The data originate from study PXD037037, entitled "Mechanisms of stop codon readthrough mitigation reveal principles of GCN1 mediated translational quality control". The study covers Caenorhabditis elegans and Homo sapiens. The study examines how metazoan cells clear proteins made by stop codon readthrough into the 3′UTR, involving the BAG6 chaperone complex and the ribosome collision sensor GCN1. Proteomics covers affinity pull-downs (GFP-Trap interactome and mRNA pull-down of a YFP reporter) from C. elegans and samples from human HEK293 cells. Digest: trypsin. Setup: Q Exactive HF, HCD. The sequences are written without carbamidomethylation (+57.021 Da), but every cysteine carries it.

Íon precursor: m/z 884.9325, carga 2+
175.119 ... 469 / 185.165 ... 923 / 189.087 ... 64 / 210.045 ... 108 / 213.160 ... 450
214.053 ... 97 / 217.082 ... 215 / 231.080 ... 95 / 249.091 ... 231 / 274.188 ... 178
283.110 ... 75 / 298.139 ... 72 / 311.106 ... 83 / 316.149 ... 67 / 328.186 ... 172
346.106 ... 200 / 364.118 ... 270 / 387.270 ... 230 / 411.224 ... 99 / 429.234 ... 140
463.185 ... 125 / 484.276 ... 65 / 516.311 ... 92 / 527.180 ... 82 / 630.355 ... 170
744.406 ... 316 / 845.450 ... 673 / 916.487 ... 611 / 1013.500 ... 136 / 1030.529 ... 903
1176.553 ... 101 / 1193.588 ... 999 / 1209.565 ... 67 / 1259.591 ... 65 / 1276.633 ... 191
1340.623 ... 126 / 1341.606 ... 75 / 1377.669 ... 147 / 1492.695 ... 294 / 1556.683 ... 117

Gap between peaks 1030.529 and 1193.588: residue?
A gap of 163.059 fits tyrosine (Y), residue mass 163.063.

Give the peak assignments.
y1 +R	175.119
y2 +V	274.188
y3 +L	387.270
y4 +E	516.311
y5 +N	630.355
y6 +N	744.406
y7 +T	845.450
y8 +A	916.487
y9 +N	1030.529
y10 +Y	1193.588
y11 +M[+15.9949]	1340.623
y13 +DT	1556.683
b2 +IV	213.160
b3 +D	328.186
b4 +T	429.234
y9-NH3	1013.500
y10-NH3	1176.553
y11-CH4SO	1276.633
y12-CH4SO	1377.669
y13-CH4SO	1492.695
b4-H2O	411.224
a2	185.165
internal DT-CO	189.087
internal DT	217.082
internal TM[+15.9949]-H2O	231.080
internal TM[+15.9949]	249.091
internal M[+15.9949]Y-CO	283.110
internal VDT-H2O	298.139
internal M[+15.9949]Y	311.106
internal VDT	316.149
internal DTM[+15.9949]-H2O	346.106
internal DTM[+15.9949]	364.118
internal VDTM[+15.9949]	463.185
internal DTM[+15.9949]Y	527.180

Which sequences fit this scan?
IVDTM[+15.9949]YNATNNELVR
Reliability: near certain, 99%
Close rivals: n/a